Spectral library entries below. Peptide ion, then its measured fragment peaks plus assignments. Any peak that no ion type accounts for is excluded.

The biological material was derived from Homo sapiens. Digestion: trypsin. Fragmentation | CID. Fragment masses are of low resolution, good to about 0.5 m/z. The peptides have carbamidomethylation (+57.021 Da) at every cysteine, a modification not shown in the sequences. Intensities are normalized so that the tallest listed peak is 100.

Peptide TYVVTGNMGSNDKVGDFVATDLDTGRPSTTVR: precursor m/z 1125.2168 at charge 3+
487.90,43 y9²⁺;
601.96,35 y11²⁺;
660.36,16 y6;
745.62,22 y14²⁺;
866.42,10 b8;
868.72,82 y16²⁺;
954.71,52 y18²⁺;
971.40,63 y28³⁺;
974.50,32 y9;
1004.33,100 y19²⁺ or y29³⁺;
1037.52,92 y30³⁺;
1059.20,10 y20-H2O²⁺;
1068.33,93 y20²⁺;
1086.37,15 b21²⁺;
1089.42,13 y10;
1182.91,12 y22²⁺;
1202.68,15 y11;
1226.39,28 y23²⁺;
1254.96,90 y24²⁺;
1320.47,38 y25²⁺;
1377.59,32 y26²⁺;
1405.99,68 y27²⁺ or b27²⁺;
1456.53,86 y28²⁺;
1505.99,37 y29²⁺;
1506.68,18 b15-NH3;
1555.59,14 y30²⁺;
1638.81,14 b16;
1639.74,12 b16 M+1
Estimated probability: 99%